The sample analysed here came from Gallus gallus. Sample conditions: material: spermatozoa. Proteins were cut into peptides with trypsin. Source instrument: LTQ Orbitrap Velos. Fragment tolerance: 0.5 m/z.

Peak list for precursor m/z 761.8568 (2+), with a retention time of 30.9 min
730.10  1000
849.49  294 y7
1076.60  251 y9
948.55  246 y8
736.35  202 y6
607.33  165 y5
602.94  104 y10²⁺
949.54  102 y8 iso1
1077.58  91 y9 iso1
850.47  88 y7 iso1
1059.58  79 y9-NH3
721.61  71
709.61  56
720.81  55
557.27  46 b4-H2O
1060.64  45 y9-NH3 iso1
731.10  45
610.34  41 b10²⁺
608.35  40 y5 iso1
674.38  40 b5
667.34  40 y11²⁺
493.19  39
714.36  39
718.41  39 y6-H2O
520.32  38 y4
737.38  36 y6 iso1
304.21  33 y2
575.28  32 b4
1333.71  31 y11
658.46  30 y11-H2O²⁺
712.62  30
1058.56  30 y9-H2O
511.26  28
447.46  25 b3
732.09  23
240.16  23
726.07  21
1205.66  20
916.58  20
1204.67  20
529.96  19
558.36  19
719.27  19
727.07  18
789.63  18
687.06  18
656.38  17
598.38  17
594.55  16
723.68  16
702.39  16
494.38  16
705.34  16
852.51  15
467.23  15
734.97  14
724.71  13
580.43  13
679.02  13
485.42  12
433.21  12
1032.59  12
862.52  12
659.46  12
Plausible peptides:
* [Acetyl]-M[Oxidation]EKQVLESSEER - confident
Formula: C61H103N17O26S
Theoretical neutral mass: 1521.6981 Da
Intensity explained: 54%
Bonds covered: 9 of 11
From protein: Peroxisomal carnitine O-octanoyltransferase (CROT, A0A8V0XIT5)